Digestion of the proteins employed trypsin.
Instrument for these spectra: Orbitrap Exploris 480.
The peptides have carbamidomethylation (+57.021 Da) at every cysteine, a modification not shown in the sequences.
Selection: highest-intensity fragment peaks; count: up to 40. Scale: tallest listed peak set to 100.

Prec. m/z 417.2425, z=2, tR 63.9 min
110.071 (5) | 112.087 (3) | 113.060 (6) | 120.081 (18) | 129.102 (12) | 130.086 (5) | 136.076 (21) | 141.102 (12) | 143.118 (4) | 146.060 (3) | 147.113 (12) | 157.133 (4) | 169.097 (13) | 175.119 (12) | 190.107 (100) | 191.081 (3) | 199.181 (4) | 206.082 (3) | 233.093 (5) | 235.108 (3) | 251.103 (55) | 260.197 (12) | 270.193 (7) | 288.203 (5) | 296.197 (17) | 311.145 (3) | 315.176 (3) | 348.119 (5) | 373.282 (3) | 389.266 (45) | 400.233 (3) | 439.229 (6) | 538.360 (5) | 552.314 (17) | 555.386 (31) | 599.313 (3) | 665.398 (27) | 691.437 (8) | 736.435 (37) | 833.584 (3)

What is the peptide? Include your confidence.
PAIEYLK
How sure: 98%

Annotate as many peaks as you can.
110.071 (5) ? | 112.087 (3) ? | 113.060 (6) ? | 120.081 (18) ? | 129.102 (12) y1-H2O | 130.086 (5) y1-NH3 | 136.076 (21) imm. Y | 141.102 (12) a2 | 143.118 (4) ? | 146.060 (3) ? | 147.113 (12) y1 | 157.133 (4) ? | 169.097 (13) b2 | 175.119 (12) ? | 190.107 (100) ? | 191.081 (3) ? | 199.181 (4) ? | 206.082 (3) ? | 233.093 (5) ? | 235.108 (3) ? | 251.103 (55) ? | 260.197 (12) y2 | 270.193 (7) ? | 288.203 (5) ? | 296.197 (17) ? | 311.145 (3) ? | 315.176 (3) ? | 348.119 (5) ? | 373.282 (3) ? | 389.266 (45) ? | 400.233 (3) ? | 439.229 (6) ? | 538.360 (5) ? | 552.314 (17) y4 | 555.386 (31) ? | 599.313 (3) ? | 665.398 (27) y5 | 691.437 (8) ? | 736.435 (37) y6 | 833.584 (3) ?

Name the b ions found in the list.
b2.